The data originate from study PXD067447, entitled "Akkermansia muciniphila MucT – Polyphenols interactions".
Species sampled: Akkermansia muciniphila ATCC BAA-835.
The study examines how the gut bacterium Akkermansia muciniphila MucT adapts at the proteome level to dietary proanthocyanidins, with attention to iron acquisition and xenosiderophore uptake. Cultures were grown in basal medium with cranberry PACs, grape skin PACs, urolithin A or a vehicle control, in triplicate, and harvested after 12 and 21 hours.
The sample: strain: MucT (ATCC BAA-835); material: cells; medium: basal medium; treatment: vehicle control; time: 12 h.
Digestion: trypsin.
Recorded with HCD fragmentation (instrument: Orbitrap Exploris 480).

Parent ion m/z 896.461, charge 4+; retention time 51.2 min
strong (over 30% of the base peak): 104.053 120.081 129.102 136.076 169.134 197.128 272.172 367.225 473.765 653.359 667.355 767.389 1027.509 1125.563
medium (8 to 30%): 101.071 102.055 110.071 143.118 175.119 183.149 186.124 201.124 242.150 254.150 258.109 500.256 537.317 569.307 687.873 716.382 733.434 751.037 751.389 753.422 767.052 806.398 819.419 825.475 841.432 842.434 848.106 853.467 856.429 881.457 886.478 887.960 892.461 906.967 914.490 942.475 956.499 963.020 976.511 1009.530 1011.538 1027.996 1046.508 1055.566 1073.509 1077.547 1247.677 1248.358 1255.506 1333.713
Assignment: Q(-17.03)RHDASKPLFGLPVGIAMLSLIEQDHMDGGPNR, 30%
Observed mass: 3581.815 Da
Ion assignments: y1 = 175.119, y5 = 500.256, y11 = 1255.506, y19++ = 1027.509, y21++ = 1125.563, y24+++ = 856.429, b7 = 806.398, b12 = 1333.713, b12++ = 667.355, GIA internal = 242.150, PVG internal = 254.150, imm(Q) = 101.071, imm(E) = 102.055, imm(M) = 104.053, imm(H) = 110.071, imm(F) = 120.081